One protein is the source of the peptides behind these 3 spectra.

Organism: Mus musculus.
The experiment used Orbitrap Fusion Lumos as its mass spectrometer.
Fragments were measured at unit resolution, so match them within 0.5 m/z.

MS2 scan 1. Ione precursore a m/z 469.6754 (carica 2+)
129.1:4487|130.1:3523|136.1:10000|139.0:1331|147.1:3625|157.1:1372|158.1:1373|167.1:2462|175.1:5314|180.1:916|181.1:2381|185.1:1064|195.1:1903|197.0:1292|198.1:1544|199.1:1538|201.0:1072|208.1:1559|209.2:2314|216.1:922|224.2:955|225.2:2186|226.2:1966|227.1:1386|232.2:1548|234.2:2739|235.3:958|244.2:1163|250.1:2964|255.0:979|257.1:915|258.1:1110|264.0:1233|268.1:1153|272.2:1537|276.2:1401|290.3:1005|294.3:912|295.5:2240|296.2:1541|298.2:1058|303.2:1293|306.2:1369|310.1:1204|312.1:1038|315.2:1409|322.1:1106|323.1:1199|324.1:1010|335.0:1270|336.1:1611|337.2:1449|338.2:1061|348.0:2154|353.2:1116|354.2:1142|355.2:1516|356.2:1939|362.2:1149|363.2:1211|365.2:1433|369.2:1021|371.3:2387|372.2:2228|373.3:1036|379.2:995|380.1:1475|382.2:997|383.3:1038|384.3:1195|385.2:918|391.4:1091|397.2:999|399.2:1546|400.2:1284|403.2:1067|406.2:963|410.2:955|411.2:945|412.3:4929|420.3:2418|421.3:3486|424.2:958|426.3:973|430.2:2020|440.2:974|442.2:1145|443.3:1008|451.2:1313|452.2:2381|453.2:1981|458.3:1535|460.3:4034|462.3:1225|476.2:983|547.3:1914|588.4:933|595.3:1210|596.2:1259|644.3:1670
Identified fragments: y1 +K (147.1), y2 +S (234.2), y3 +M (365.2), y4 +P (462.3), y7^2 +GHS(+79.97) (412.3), b3 +DGH (310.1), y1-18 (129.1), b4-98 (379.2), b5-98 (476.2), precursor-18^2 (460.3)
Best match: DGHS(+79.97)PMSK
How sure: 0.99

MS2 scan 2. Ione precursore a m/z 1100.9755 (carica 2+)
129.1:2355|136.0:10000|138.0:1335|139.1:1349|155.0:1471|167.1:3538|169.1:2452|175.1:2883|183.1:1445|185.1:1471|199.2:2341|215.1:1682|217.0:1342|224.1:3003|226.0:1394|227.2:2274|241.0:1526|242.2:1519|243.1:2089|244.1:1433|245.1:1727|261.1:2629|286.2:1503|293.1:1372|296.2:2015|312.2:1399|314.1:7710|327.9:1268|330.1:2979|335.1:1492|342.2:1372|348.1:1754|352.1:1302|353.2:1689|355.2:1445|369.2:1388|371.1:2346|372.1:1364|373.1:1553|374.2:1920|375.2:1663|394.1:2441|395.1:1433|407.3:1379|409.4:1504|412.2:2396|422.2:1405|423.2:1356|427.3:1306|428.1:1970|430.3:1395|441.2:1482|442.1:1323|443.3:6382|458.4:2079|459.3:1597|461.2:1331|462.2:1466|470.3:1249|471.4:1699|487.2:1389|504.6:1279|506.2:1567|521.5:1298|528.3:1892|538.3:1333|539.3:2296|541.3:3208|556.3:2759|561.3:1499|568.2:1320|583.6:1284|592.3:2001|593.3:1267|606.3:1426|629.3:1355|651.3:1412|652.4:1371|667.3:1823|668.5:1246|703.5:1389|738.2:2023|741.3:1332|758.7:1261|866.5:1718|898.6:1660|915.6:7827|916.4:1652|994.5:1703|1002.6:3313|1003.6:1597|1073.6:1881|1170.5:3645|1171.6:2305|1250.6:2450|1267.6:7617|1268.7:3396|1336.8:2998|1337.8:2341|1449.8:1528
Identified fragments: y1 +R (175.1), y4 +TGQ (461.2), y5 +M (592.3), y8 +PPE (915.6), y9 +S (1002.6), y10 +A (1073.6), y11 +P (1170.5), y12 +P (1267.6), b3 +S(+79.97)PF (412.2), b4 +E (541.3), y12-17 (1250.6), y14-98 (1449.8), b2-98 (167.1), b3-98 (314.1), b3-18 (394.1), b4-98 (443.3), b5-98 (556.3), y9 M+1 (1003.6), y11 M+1 (1171.6), y12 M+1 (1268.7)
Best match: S(+79.97)PFEIIS(+79.97)PPASPPEMTGQR
How sure: 0.99

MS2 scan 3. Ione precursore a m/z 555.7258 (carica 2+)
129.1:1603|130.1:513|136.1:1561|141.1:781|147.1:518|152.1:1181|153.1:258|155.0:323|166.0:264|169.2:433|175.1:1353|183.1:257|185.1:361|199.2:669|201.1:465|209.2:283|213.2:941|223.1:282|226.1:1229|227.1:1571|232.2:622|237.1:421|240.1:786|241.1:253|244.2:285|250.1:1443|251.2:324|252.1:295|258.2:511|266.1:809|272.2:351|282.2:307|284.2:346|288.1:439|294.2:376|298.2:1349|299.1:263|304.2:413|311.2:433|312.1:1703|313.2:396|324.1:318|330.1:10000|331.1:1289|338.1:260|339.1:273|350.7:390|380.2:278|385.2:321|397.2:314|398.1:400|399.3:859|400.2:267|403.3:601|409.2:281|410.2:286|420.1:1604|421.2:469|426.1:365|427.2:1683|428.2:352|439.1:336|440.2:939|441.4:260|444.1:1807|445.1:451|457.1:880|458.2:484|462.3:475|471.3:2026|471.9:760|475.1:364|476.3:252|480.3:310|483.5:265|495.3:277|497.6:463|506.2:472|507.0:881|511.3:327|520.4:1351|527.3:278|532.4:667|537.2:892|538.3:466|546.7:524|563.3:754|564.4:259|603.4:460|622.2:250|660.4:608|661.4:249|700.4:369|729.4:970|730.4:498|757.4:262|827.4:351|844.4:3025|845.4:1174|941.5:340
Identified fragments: y1 +R (175.1), y2 +E (304.2), y3 +V (403.3), y4 +E (532.4), y5 +A (603.4), y6 +G (660.4), y7 +S(+79.97) (827.4), y9^2 +PD (520.4), b2 +AP (169.2), b3 +D (284.2), y3-18 (385.2), y7-98 (729.4), y8-98 (844.4), y9-98 (941.5), y9-98^2 (471.3), b3-18 (266.1), b5-98 (410.2), a2 (141.1), precursor-98^2 (507.0), y6 M+1 (661.4), y7-98 M+1 (730.4), y8-98 M+1 (845.4)
Best match: APDS(+79.97)GAEVER
How sure: 0.99

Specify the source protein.
Microtubule-associated protein 1A (Map1a, Q9QYR6).